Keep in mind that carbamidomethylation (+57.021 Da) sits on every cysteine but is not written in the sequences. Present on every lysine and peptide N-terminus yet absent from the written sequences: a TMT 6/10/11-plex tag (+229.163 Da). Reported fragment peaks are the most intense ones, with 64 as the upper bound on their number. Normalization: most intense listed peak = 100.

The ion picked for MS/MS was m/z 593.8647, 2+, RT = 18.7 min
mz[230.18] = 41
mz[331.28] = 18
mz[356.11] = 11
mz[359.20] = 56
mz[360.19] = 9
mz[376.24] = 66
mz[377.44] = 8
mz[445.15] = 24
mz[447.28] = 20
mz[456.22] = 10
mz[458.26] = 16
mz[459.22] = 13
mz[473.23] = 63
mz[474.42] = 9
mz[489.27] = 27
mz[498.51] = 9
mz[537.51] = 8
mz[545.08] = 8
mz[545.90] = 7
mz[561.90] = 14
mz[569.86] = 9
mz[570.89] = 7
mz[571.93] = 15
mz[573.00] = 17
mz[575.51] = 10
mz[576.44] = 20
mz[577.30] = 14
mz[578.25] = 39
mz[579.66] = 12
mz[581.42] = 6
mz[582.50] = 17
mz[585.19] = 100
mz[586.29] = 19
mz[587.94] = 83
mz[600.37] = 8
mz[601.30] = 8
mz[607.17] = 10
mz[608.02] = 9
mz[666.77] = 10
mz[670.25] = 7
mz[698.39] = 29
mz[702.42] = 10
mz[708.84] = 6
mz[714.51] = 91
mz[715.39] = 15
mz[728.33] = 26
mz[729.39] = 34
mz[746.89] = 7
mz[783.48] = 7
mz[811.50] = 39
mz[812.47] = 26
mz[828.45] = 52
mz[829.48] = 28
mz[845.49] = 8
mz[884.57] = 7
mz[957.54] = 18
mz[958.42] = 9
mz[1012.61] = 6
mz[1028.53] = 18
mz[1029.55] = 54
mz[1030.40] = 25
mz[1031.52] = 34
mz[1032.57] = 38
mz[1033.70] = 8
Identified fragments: y1+ = 376.24; y5+ = 714.51; y6+ = 828.45; b1+ = 359.20; b3+ = 586.29; b6+ = 811.50; b2-NH3+ = 456.22; a1+ = 331.28; a2+ = 445.15; a6+ = 783.48; b2+ or y2+ = 473.23; p-H2O++ = 585.19; b1+ M+1 = 360.19; y1+ M+1 = 377.44; y5+ M+1 = 715.39; b6+ M+1 = 812.47; y6+ M+1 = 829.48
Peptide matches: {"ENLGAPK": "toss-up, 60%", "QDPGAIK": "long shot, 10%", "anything else": "long shot, 30%"}
More than one sequence is compatible with the scan.

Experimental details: Organisms in this study: Homo sapiens and Mus musculus. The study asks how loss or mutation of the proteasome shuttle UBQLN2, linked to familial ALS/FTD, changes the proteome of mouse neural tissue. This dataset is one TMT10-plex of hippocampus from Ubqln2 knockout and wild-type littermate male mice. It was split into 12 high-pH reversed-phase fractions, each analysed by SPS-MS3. For digestion, trypsin was used. Fragmented using CID. MS2 resolution: low (0.5 m/z tolerance).